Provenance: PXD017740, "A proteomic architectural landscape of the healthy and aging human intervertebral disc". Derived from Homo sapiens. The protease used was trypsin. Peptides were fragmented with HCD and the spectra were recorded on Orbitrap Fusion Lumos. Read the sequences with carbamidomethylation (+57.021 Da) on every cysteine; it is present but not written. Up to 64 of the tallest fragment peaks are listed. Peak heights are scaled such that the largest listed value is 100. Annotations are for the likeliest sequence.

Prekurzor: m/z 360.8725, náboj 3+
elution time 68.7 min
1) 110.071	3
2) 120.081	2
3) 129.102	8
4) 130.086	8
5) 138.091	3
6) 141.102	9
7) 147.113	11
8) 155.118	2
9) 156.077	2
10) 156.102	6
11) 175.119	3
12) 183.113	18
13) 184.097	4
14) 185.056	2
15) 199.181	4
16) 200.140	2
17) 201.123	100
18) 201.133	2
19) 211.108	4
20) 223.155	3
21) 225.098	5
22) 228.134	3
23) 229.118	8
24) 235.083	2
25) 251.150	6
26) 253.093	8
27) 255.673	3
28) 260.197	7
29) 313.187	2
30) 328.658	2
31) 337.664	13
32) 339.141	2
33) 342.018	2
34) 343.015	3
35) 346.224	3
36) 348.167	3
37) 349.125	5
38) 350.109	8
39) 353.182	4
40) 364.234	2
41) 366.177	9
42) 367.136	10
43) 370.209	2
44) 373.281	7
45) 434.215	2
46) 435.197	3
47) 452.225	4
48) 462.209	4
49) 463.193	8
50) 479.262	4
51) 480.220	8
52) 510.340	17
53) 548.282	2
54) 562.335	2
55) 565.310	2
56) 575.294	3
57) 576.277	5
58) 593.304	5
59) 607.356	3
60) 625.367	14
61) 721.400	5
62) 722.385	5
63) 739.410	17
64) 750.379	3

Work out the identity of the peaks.
147.113  y1
260.197  y2
373.281  y3
510.340  y4
255.673  y4^2
625.367  y5
313.187  y5^2
739.410  y6
370.209  y6^2
229.118  b2
129.102  y1-H2O
130.086  y1-NH3
722.385  y6-NH3
211.108  b2-H2O
201.123  a2
200.140  int. LN-CO
223.155  int. HI-CO
225.098  int. N[Deamidated]H-CO
228.134  int. LN
251.150  int. HI
253.093  int. N[Deamidated]H
364.234  int. HIL
366.177  int. N[Deamidated]HI
367.136  int. NN[Deamidated]H
479.262  int. N[Deamidated]HIL
480.220  int. LNN[Deamidated]H
110.071  immonium H

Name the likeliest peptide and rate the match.
DLLNN[Deamidated]HILK
Chance of being right: 0.99

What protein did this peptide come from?
Transforming growth factor-beta-induced protein ig-h3 (TGFBI, Q15582), residues 305 to 313.

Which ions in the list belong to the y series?
y1, y2, y3, y4, y5 and y6.

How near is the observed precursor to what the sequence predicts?
Against the calculated m/z of 360.8731, the error is -1.7 ppm.